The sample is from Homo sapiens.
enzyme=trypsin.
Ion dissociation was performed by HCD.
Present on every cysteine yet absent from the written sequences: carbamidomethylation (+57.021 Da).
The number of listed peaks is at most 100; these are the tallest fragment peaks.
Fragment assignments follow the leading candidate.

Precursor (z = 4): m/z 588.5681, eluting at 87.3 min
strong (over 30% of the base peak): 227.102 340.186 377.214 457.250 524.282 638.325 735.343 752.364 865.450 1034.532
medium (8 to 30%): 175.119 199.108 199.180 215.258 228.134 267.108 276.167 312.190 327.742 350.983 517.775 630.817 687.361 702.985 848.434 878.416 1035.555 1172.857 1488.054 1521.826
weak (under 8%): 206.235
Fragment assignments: y1 +R = 175.119, y2 +T = 276.167, y3 +T = 377.214, y4 +F = 524.282, y5 +N = 638.325, y6 +N = 752.364, y7 +L = 865.450, b4 = 457.250, b9 = 1034.532, b9^2 = 517.775, b11^2 +PE = 630.817, b12^2 +I = 687.361, y6-NH3 = 735.343, internal PT = 199.108, internal PE = 227.102, internal LN = 228.134, internal EH = 267.108, internal IPE = 340.186
Best hit: RGKDPTEHIPEIILNNFTTR (99%)
Mods: none; Calculated mass: 2350.2393 Da; Precursor error: +1.7 ppm; Bonds covered: 11 of 19; Precursor neutral mass: 2350.243 Da